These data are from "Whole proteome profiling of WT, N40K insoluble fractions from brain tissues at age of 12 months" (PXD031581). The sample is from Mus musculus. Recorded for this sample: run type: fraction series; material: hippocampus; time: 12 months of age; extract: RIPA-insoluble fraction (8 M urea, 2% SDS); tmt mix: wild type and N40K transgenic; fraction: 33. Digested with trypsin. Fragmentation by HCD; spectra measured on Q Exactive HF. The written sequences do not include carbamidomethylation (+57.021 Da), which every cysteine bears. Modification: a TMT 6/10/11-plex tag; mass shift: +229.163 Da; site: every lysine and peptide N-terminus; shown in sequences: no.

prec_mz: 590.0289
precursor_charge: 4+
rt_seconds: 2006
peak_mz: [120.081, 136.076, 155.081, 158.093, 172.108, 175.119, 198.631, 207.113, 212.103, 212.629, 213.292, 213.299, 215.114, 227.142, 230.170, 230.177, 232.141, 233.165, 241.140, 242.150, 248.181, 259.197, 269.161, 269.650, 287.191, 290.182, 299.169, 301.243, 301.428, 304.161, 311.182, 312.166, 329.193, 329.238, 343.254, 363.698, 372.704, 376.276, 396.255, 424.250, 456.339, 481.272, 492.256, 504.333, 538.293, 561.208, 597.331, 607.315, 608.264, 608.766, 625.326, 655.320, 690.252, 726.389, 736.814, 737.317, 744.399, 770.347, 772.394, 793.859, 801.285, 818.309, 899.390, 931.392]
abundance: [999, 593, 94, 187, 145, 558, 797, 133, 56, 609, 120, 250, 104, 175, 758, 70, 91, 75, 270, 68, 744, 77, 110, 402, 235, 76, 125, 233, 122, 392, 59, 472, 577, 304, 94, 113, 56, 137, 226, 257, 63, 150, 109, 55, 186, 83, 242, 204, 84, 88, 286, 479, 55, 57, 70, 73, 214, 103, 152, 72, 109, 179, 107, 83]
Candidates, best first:
- GHGGSFIQECREDYYPGR, confident, 99%
Formula: C99[13C]4H150N29[15N]O32S | Calculated monoisotopic mass: 2356.0858 Da | Mass error: +0.3 ppm | Backbone bonds with an ion: 15 of 17 | Organism: Mus musculus | Observed mass: 2356.086 Da | Order taken from the database: Q8-E9, C10-R11
What each peak is:
120.081	imm. F
136.076	imm. Y
155.081	internal PG
158.093	y1-NH3+
175.119	y1+
212.629	b2++
215.114	y2-NH3+
230.170	whole tag
232.141	y2+
241.140	b3++
242.150	internal IQ
259.197	a1+
269.650	b4++
287.191	b1+
304.161	b5-H2O++
311.182	y3-H2O+
312.166	y3-NH3+
329.193	y3+
396.255	a2+
424.250	b2+
481.272	b3+
492.256	y4+
538.293	b4+
561.208	internal CRED
597.331	a5+
607.315	b5-H2O+
608.264	y9++
608.766	y9++ isotope
625.326	b5+
655.320	y5+
736.814	y11++
737.317	y11++ isotope
744.399	a6+
770.347	y6+
772.394	b6+
899.390	y7+